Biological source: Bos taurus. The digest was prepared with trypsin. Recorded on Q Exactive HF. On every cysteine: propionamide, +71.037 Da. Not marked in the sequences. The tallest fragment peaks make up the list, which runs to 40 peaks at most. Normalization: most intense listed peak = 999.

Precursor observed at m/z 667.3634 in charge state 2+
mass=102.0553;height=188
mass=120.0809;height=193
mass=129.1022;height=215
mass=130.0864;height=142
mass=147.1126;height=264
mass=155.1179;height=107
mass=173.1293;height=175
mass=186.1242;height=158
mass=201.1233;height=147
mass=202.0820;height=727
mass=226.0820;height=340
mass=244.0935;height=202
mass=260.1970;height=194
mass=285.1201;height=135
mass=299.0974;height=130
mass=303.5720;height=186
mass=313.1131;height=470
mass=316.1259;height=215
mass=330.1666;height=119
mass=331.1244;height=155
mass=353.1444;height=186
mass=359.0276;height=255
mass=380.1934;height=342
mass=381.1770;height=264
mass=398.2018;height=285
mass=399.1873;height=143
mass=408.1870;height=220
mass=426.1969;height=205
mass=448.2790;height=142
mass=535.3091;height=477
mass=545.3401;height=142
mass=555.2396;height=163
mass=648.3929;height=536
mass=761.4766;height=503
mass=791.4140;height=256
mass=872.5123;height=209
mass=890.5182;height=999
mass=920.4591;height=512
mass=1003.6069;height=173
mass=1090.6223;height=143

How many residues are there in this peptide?
It has 12 residues.

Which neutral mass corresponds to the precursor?
The m/z less the proton mass (1.00728), all multiplied by 2, is 1332.712 Da.

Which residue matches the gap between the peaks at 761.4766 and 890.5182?
Observed 129.0416, residue mass 129.0426, matched to glutamate (E).

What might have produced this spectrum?
ENSIEILSSTIK (prob. 99%)

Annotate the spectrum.
m/z 890.5182: y8
m/z 202.0820: int NS
m/z 648.3929: y6
m/z 761.4766: y7
m/z 535.3091: y5
m/z 313.1131: b3-H2O
m/z 226.0820: b2-H2O
m/z 147.1126: y1
m/z 129.1022: y1-H2O
m/z 872.5123: y8-H2O
m/z 426.1969: b4-H2O
m/z 244.0935: b2
m/z 260.1970: y2
m/z 102.0553: a1
m/z 173.1293: int SI-CO
m/z 1003.6069: y9
m/z 555.2396: b5-H2O
m/z 331.1244: b3
m/z 201.1233: int SI
m/z 130.0864: y1-NH3
m/z 448.2790: y4
m/z 330.1666: int SIE

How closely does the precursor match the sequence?
-1.1 ppm, based on a calculated m/z of 667.3641.

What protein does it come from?
CXXC motif containing zinc binding protein (CZIB, Q32P66), residues 73 to 84.

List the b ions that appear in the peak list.
b2 and b3.